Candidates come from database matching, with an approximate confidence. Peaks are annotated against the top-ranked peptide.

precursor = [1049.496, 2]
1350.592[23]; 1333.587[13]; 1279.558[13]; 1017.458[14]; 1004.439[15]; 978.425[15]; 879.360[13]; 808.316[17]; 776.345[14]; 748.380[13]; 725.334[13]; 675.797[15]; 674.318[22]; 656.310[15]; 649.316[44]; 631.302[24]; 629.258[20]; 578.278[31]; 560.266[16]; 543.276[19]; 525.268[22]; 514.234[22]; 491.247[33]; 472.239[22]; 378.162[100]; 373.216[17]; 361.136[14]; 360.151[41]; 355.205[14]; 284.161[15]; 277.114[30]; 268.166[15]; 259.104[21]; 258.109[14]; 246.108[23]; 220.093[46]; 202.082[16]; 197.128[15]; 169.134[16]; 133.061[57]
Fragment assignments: y1 at 133.061; int PV-CO at 169.134; int PV at 197.128; y2-H2O at 202.082; y2 at 220.093; int TGS at 246.108; b3-H2O at 258.109; y3-H2O at 259.104; int PVA at 268.166; y3 at 277.114; int SPV at 284.161; y4-H2O at 360.151; y4-NH3 at 361.136; y4 at 378.162; b5 at 472.239; y5 at 491.247; int PVAMD at 514.234; b6-H2O at 525.268; b6 at 543.276; y6-H2O at 560.266; y6 at 578.278; int PVAMDD at 629.258; y7-H2O at 631.302; y7 at 649.316; b7-H2O at 656.310; b7 at 674.318; y8 at 748.380; b10 at 1017.458; b12 at 1279.558; b13 at 1350.592
Top candidate: TSSPVAMDDLFDAVASLTGSN [0.90]
Modified residues: none; Chemical formula: C88H140N22O35S; Theoretical neutral mass: 2096.9572 Da; Share of listed intensity explained: 84%; Cleavages seen: 13 of 20; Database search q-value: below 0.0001; Organism: Akkermansia muciniphila; Order not shown by the fragments: T1-V5, D8-L10, F11-D12

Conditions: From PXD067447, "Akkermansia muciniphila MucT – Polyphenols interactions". The origin of the sample is Akkermansia muciniphila ATCC BAA-835. The sample: strain: MucT (ATCC BAA-835); material: cells; medium: basal medium; treatment: vehicle control; time: 21 h. Protein digestion was performed with trypsin. The spectra come from Orbitrap Exploris 480, and fragmentation was by HCD.